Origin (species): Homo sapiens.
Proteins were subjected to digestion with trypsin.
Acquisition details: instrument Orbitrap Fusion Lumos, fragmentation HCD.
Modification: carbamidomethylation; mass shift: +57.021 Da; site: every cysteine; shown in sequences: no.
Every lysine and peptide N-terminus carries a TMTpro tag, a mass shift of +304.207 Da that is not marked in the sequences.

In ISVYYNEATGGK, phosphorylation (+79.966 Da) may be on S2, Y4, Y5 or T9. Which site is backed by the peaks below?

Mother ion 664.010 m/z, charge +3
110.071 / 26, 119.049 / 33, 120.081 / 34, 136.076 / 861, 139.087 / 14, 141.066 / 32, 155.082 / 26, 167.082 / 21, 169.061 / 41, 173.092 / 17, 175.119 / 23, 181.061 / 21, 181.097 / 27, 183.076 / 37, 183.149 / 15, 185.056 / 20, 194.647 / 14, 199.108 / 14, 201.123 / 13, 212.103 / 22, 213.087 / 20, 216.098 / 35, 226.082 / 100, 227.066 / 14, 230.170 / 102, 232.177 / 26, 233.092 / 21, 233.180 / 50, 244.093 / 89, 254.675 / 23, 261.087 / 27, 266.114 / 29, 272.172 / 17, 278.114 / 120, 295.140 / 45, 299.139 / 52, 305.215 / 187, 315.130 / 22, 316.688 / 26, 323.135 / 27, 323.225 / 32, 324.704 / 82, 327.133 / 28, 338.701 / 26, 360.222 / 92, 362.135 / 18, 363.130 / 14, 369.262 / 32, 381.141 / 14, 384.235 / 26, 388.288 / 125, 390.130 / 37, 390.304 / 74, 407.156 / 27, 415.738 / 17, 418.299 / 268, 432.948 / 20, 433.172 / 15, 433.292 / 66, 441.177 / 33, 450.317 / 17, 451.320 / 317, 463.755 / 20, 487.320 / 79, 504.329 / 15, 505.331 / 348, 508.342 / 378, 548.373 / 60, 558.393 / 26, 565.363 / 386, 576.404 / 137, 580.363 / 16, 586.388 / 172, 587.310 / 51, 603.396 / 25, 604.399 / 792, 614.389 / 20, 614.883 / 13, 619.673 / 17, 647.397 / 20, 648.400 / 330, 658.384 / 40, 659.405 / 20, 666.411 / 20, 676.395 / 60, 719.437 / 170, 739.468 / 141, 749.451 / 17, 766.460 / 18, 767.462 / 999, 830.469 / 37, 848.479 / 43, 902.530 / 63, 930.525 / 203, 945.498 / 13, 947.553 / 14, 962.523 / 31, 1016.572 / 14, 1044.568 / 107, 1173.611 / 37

Assigned site T9: ISVYYNEAT[+79.9663]GGK. Looking at b5 at 930.525, b6 at 1044.568 and b7 at 1173.611, the match is with T9, not with Y5. There is a fit between b4 at 767.462, b5 at 930.525 and b6 at 1044.568 and T9, and none between b4 at 767.462, b5 at 930.525 and b6 at 1044.568 and Y4. Ion evidence (b2 at 505.331, b3 at 604.399 and b4 at 767.462) fits T9, not S2.

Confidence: secure, 99%
Ion assignments: 136.076 = immonium Y | 216.098 = internal NE-CO | 226.082 = internal NE-H2O | 244.093 = internal NE | 254.675 = y2²⁺ | 278.114 = internal YN | 299.139 = internal YY-CO | 305.215 = tag ion | 315.130 = internal NEA | 324.704 = y4-H3PO4²⁺ | 327.133 = internal YY | 360.222 = y5-H3PO4²⁺ | 390.304 = a1 | 407.156 = internal YNE | 418.299 = b1 | 441.177 = internal YYN | 451.320 = y1 | 487.320 = b2-H2O | 505.331 = b2 | 508.342 = y2 | 565.363 = y3 | 576.404 = a3 | 586.388 = b3-H2O | 604.399 = b3 | 648.400 = y4-H3PO4 | 719.437 = y5-H3PO4 | 739.468 = a4 | 749.451 = b4-H2O | 767.462 = b4 | 848.479 = y6-H3PO4 | 902.530 = a5 | 930.525 = b5 | 962.523 = y7-H3PO4 | 1016.572 = a6 | 1044.568 = b6 | 1173.611 = b7